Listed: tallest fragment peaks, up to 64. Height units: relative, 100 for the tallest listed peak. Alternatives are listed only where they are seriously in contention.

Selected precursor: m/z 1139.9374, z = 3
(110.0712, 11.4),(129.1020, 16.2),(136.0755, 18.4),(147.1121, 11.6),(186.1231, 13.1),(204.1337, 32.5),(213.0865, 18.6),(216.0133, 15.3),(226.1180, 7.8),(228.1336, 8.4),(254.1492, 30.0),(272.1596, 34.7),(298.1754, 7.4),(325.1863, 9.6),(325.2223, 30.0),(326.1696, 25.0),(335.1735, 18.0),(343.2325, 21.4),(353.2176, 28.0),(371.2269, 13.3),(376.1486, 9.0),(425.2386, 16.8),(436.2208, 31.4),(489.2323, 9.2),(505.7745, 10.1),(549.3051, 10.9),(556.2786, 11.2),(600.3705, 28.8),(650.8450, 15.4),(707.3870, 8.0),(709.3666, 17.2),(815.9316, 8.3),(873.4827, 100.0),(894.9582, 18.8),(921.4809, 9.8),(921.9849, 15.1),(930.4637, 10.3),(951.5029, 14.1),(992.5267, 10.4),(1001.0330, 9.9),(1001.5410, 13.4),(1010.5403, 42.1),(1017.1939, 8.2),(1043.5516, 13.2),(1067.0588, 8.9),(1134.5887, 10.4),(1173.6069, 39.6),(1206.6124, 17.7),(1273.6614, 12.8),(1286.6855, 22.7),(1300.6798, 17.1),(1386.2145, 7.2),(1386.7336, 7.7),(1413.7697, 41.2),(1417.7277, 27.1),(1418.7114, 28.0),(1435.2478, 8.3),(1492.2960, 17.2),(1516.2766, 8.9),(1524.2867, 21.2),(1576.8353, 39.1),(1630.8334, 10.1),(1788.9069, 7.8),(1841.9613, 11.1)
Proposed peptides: no confident match
Precursor neutral mass: 3416.790 Da

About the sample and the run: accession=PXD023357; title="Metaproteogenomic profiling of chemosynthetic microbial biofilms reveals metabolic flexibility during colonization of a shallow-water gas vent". Experimental condition: organism: microbial mat metagenome (Epsilon- and Gammaproteobacteria); material: filamentous microbial biofilm; setting: shallow-water marine gas vent, about 3 m depth; extract: total protein, Laemmli buffer and urea, in-gel trypsin digest; method: label-free nanoLC-MS/MS, C18, Q Exactive HF, data-dependent acquisition. The peptides come from proteins digested with trypsin.